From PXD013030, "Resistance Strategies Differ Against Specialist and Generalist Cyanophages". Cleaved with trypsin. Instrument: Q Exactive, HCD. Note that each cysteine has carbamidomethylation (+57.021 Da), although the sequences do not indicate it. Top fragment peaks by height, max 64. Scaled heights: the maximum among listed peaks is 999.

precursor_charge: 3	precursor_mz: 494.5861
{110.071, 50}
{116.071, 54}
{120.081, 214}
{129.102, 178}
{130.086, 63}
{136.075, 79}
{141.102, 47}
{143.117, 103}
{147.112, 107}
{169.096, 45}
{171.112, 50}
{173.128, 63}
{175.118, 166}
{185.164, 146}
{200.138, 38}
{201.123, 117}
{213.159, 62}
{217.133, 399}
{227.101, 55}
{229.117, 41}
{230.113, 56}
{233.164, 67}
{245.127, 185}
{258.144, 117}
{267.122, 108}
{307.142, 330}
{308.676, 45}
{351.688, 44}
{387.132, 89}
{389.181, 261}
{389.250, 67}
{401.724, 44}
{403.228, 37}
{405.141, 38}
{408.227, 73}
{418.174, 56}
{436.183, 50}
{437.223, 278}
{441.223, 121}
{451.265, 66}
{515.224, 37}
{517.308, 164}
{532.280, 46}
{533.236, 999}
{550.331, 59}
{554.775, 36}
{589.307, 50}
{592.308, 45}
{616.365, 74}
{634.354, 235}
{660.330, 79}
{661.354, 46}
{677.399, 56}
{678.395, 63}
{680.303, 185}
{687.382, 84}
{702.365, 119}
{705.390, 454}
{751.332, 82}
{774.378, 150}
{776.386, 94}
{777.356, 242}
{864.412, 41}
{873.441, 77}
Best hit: KFISTGAPFPECK - confident, 99%
Mods: only the fixed ones
Molecular formula: C68H104N16O19S
Monoisotopic mass: 1480.7384 Da
Precursor error: -1.3 ppm
Bonds covered: 8 of 12
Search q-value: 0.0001
Measured neutral mass: 1480.736 Da
Assigned peaks:
- y1, 147.112
- y2, 307.142
- y3, 436.183
- y4, 533.236
- y4++, 267.122
- y5, 680.303
- y6, 777.356
- y6++, 389.181
- b3, 389.250
- b6, 634.354
- b7, 705.390
- b8++, 401.724
- y1-H2O, 129.102
- y1-NH3, 130.086
- y3-H2O, 418.174
- y4-H2O, 515.224
- b6-H2O++, 308.676
- b7-H2O, 687.382
- a7, 677.399
- int. AP-CO, 141.102
- int. AP, 169.096
- int. IS-CO, 173.128
- int. IS, 201.123
- int. PF-CO, 217.133
- int. PE, 227.101
- int. TGA, 230.113
- int. PF, 245.127
- int. PEC, 387.132
- F immonium, 120.081